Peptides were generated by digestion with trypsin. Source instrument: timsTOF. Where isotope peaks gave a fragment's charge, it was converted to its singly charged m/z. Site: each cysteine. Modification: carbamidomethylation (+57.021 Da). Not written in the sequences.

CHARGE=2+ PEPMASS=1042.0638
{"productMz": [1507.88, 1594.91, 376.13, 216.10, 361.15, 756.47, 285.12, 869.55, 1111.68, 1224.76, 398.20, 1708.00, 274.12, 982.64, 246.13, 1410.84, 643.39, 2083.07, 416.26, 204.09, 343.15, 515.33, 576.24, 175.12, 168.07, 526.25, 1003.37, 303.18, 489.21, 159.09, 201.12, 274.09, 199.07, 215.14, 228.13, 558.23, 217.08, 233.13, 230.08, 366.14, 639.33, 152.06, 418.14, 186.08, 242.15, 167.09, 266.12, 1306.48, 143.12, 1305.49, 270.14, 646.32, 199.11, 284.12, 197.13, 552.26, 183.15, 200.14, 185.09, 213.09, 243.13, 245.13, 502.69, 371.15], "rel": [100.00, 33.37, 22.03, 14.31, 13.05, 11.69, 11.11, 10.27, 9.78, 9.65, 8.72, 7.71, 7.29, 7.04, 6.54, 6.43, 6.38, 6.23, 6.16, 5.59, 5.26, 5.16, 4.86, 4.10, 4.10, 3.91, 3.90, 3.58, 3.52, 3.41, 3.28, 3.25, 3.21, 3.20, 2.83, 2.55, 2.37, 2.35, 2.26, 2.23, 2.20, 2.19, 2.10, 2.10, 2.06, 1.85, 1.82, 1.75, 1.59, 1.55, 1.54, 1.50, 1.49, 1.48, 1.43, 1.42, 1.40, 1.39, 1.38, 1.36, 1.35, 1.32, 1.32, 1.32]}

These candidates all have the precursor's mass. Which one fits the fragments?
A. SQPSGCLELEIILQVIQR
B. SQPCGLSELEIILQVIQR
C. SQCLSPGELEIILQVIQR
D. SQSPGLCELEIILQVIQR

Result: C, SQCLSPGELEIILQVIQR. Matching the b and y ions to the spectrum gives 11 for A, 11 for B, 18 for C and 11 for D.

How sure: 99%
Fragment ions:
- 1507.88: y13
- 1594.91: y14
- 376.13: b3
- 216.10: b2
- 361.15: CLS internal
- 756.47: y6
- 869.55: y7
- 1111.68: y9
- 1224.76: y10
- 1708.00: y15
- 274.12: CL internal
- 982.64: y8
- 246.13: CL-CO internal
- 1410.84: y12
- 643.39: y5
- 416.26: y3
- 515.33: y4
- 576.24: b5
- 175.12: y1
- 526.25: PGELE internal
- 303.18: y2
- 489.21: b4
- 201.12: LS internal
- 199.07: b2-NH3
- 215.14: EL-CO internal
- 228.13: QV internal
- 558.23: b5-H2O
- 639.33: PGELEI internal
- 242.15: LQ internal
- 284.12: PGE internal
- 200.14: QV-CO internal
- 185.09: SP internal
- 243.13: EL internal
- 371.15: SPGE internal